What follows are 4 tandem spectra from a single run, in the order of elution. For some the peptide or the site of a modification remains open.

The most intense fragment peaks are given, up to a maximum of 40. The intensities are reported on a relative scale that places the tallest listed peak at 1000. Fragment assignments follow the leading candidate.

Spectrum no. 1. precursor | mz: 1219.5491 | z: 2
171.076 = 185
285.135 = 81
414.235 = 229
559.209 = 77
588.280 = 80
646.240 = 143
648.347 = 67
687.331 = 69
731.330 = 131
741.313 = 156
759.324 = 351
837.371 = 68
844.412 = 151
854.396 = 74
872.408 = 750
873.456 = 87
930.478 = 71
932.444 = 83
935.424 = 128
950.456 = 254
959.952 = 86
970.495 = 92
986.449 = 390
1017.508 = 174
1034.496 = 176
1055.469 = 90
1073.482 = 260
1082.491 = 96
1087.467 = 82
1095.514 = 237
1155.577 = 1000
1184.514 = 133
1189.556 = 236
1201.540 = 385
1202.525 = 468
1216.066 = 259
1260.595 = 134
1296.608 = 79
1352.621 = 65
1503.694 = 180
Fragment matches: no ion series assigned
Assignment: unknown

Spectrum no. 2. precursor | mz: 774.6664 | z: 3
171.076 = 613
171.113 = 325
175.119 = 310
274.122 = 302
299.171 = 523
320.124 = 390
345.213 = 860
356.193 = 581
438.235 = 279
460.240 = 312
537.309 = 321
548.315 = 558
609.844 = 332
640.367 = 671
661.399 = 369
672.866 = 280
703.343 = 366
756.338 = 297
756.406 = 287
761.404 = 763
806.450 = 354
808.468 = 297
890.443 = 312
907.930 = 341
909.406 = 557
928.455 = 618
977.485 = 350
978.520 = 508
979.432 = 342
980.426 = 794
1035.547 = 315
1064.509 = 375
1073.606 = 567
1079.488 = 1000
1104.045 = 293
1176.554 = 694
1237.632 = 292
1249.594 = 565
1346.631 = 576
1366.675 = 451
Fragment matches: no ion series assigned
Assignment: none found

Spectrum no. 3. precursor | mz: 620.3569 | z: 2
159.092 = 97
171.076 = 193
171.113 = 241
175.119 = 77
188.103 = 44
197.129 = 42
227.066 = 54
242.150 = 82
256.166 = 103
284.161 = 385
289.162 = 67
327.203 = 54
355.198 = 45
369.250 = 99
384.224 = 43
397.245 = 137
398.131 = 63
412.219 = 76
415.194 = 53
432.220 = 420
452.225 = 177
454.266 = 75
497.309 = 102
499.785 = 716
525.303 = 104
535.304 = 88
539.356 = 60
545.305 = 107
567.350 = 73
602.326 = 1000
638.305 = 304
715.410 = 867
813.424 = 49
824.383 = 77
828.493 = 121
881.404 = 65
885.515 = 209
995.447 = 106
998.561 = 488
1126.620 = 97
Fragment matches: no ion series assigned
Assignment: no confident match
Part of the spectrum fits: EDGGGWWYNR, 2+, precursor 620.26. Ions: 175.119: y1; 289.162: y2; 452.225: y3; 638.305: y4; 824.383: y5; 881.404: y6; 995.447: y8

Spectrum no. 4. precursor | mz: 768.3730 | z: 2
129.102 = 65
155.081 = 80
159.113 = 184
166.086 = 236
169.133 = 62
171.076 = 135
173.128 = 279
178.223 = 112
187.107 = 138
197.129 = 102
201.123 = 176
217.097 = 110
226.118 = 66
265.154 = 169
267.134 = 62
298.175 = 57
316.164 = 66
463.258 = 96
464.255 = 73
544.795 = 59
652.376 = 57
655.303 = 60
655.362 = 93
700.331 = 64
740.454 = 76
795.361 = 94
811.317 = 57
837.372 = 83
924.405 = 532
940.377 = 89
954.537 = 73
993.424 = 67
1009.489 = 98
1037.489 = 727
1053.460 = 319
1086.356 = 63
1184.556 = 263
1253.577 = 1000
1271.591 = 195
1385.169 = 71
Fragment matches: no ion series assigned
Assignment: unidentified

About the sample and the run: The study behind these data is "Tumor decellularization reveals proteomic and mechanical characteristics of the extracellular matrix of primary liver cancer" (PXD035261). Organism: Homo sapiens. The peptides come from proteins digested with trypsin. Spectra from Orbitrap Fusion Lumos, fragmentation method HCD.